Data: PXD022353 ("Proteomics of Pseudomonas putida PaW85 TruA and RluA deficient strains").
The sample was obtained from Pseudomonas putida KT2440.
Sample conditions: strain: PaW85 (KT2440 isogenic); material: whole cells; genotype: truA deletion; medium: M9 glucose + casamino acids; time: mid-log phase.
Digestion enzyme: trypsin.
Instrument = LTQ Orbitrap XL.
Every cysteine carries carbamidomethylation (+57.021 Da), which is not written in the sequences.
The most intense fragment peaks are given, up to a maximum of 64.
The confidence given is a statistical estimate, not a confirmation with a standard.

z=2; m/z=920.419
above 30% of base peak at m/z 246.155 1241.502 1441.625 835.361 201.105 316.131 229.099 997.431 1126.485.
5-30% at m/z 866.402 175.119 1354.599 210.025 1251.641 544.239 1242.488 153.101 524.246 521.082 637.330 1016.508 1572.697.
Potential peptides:
1. VAPMSLDEMNDIYDAR [almost certain, 99%]
PTMs: none | Theoretical neutral mass: 1838.8179 Da | Backbone bonds with an ion: 11 of 15 | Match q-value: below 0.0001 | Protein match: DNA-binding transcriptional repressor (csiR, Q88IU1) | Species: Pseudomonas putida | Residues the ladder does not order: V1-A2, P3-M4, N10-D11, Y13-D14
Ions assigned:
153.101: b2-18
175.119: y1
201.105: internal PM-28
229.099: internal PM
246.155: y2
316.131: internal PMS
524.246: y4
637.330: y5
835.361: y14(2+)
866.402: y7
997.431: y8
1126.485: y9
1241.502: y10
1354.599: y11
1441.625: y12